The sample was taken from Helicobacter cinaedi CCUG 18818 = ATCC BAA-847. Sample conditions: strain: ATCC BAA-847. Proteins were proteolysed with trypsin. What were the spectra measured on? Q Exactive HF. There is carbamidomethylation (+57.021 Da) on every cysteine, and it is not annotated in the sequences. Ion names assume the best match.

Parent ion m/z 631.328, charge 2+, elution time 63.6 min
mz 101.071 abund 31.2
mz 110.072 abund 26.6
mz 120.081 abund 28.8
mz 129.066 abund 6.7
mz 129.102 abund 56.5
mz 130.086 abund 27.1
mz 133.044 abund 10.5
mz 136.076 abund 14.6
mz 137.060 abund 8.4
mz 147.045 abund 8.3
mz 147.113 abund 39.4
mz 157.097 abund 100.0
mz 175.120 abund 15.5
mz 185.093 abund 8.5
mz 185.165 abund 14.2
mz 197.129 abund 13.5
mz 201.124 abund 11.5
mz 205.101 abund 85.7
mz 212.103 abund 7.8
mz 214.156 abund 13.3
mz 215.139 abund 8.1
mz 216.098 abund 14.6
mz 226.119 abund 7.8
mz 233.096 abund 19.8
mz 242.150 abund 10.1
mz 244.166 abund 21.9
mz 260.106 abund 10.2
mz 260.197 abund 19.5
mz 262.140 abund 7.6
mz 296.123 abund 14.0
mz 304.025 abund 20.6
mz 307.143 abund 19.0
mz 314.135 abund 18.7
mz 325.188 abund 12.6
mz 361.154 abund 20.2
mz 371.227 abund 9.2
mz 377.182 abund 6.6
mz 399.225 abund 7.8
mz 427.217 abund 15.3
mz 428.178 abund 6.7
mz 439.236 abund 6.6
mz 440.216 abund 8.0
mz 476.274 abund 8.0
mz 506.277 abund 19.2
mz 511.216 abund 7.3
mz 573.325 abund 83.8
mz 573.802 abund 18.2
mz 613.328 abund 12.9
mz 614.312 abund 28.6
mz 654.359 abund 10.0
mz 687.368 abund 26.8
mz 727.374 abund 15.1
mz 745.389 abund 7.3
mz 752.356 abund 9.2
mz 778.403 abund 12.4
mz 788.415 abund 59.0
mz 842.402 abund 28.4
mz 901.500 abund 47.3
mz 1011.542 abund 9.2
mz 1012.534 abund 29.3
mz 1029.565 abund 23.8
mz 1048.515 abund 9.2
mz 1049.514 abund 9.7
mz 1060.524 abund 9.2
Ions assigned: imm. Q = 101.071, y(1)-H2O = 129.102, y(1)-NH3 = 130.086, y(1) = 147.113, int(PS-CO) = 157.097, int(PS) = 185.093, int(LT-H2O) = 197.129, a(2) = 205.101, int(NP) = 212.103, int(QL-CO) = 214.156, int(LT) = 215.139, int(TN) = 216.098, b(2) = 233.096, int(QL) = 242.150, int(MQ) = 260.106, y(2) = 260.197, int(PSE-H2O) = 296.123, int(PSE) = 314.135, b(3) = 361.154, y(3)-H2O = 371.227, int(PSEI) = 427.217, int(NPSE) = 428.178, y(4) = 476.274, y(9)-H2O++ = 506.277, y(5) = 573.325, y(6) = 687.368, y(7) = 788.415, y(8) = 901.500, y(9)-H2O = 1011.542, y(9)-NH3 = 1012.534, y(9) = 1029.565
Call: TMQLTNPSEIK [99%]
Modified residues: none | Elemental formula: C53H92N14O19S | Theoretical neutral mass: 1260.6384 Da | Matched intensity: 66% | Protein's organism: Helicobacter cinaedi | Precursor neutral mass: 1260.641 Da